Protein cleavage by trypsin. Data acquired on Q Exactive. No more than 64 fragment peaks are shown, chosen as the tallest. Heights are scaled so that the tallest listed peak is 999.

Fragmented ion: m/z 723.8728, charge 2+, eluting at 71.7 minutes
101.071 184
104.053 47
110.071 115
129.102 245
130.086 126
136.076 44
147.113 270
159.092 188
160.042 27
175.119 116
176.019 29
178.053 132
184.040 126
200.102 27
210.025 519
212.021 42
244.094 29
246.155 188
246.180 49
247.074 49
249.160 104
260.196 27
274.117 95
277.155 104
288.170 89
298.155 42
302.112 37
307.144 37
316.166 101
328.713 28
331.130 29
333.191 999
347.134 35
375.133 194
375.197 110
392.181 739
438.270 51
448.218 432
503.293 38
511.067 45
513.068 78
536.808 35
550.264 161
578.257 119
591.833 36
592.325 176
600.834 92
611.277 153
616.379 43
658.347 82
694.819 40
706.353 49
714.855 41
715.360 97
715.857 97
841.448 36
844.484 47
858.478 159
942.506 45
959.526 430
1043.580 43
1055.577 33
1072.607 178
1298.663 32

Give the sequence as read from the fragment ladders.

Precursor m/z = 723.8728, charge = 2+, neutral mass = 1445.731 Da.

y fragments, read from the C-terminus, starting with one water and one proton (19.018):
y1 175.119: +156.101 = R
y2 246.155: +71.036 = A
y3 375.197: +129.042 = E
y4 503.293: +128.096 = K
y5 616.379: +113.086 = L/I
y7 858.478: +242.099 = maybe N + Q; order not shown
y8 959.526: +101.048 = T
y9 1072.607: +113.081 = L/I
Whole peptide (MH+) minus the last y ion: 374.13 = a gap of unknown composition

The b ladder begins at 1.007 (a proton) and is read from the N-terminus:
b2 247.074: +246.067 = maybe D + M; order not shown
b3 375.133: +128.059 = Q

So far the sequence reads <246.067>QLT<242.099>LKEAR, with masses in place of the unread parts. Each L may be isoleucine.

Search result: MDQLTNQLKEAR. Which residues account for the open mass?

MD weighs 246.067, for the gap of 246.067.
NQ weighs 242.102, for the gap of 242.099.
Total: 1445.730 Da calculated, 1445.731 Da from the precursor.

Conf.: 99%
Explained peaks: 101.071 [immonium Q] | 104.053 [immonium M] | 175.119 [y1] | 246.155 [y2] | 247.074 [b2] | 347.134 [a3] | 375.133 [b3] | 375.197 [y3] | 503.293 [y4] | 536.808 [y9 2+] | 591.833 [y10-H2O 2+] | 592.325 [y10-NH3 2+] | 600.834 [y10 2+] | 616.379 [y5] | 658.347 [y11 2+] | 715.360 [precursor-NH3 2+] | 715.857 [precursor-NH3 2+ M+1] | 841.448 [y7-NH3] | 858.478 [y7] | 942.506 [y8-NH3] | 959.526 [y8] | 1055.577 [y9-NH3] | 1072.607 [y9] | 1298.663 [y11-NH3]